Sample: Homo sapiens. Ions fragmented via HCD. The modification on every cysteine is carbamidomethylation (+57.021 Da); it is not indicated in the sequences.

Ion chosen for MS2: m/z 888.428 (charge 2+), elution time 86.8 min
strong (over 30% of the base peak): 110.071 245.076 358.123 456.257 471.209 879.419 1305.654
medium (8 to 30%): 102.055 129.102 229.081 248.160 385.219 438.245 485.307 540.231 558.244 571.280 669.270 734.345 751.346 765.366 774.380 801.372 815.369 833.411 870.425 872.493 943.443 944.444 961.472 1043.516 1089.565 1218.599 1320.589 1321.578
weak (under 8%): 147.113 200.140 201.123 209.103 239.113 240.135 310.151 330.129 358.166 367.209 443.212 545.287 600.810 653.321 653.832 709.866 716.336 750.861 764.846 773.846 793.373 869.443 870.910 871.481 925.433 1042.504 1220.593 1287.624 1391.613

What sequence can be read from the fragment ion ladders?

The neutral mass is 1774.841 Da for the 2+ precursor at m/z 888.428.

We read the y series from the C-terminus, starting from water plus a proton (19.018):
y1 147.113: +128.095 = K
y2 248.160: +101.047 = T
y3 385.219: +137.059 = H
y4 456.257: +71.038 = A
y5 571.280: +115.023 = D
y6 734.345: +163.065 = Y
y7 833.411: +99.066 = V
y8 961.472: +128.061 = Q
y9 1089.565: +128.093 = K
y10 1218.599: +129.034 = E
Gap from the last y ion to MH+: 557.25 = an unread stretch

For the b series, read from the N-terminus and start from a proton (1.007):
b2 229.081: +228.074 = tentatively M + P, or N + N, order unknown
b3 358.123: +129.042 = E
b4 471.209: +113.086 = L/I
b5 558.244: +87.035 = S
b7 815.369: +257.125 = tentatively A + W, or E + K, order unknown
b8 943.443: +128.074 = Q
b9 1042.504: +99.061 = V
b11 1320.589: +278.085 = tentatively D + Y, or M + M(+15.99), order unknown
b12 1391.613: +71.024 = A
Whole peptide (MH+, less water) minus the last b ion: 366.23 = an unread stretch

That gives {228.074}ELSEKQVYDAHTK; these steps do not settle the rest. Leu and Ile weigh the same, so both are written L.

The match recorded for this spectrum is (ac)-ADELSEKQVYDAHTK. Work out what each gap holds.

228.074: (ac)-AD, 228.075 by calculation
The peptide's calculated mass is 1774.837 Da.

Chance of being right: 0.99
Interpreted peaks: 102.055 immonium E, 110.071 immonium H, 129.102 y1-H2O, 147.113 y1, 201.123 int(LS), 209.103 int(AH), 229.081 b2, 239.113 int(HT), 245.076 int(DE), 248.160 y2, 310.151 int(AHT), 330.129 a3, 358.123 b3, 367.209 y3-H2O, 385.219 y3, 438.245 y4-H2O, 443.212 a4, 456.257 y4, 471.209 b4, 540.231 b5-H2O, 545.287 y9++, 558.244 b5, 571.280 y5, 600.810 y10-H2O++, 653.321 y11++, 669.270 b6-H2O, 709.866 y12++, 716.336 y6-H2O, 734.345 y6, 764.846 b13++, 774.380 y13++, 815.369 b7, 833.411 y7, 879.419 prec-H2O++, 925.433 b8-H2O, 943.443 b8, 944.444 y8-NH3, 961.472 y8, 1042.504 b9, 1089.565 y9, 1218.599 y10, 1287.624 y11-H2O, 1305.654 y11, 1320.589 b11, 1391.613 b12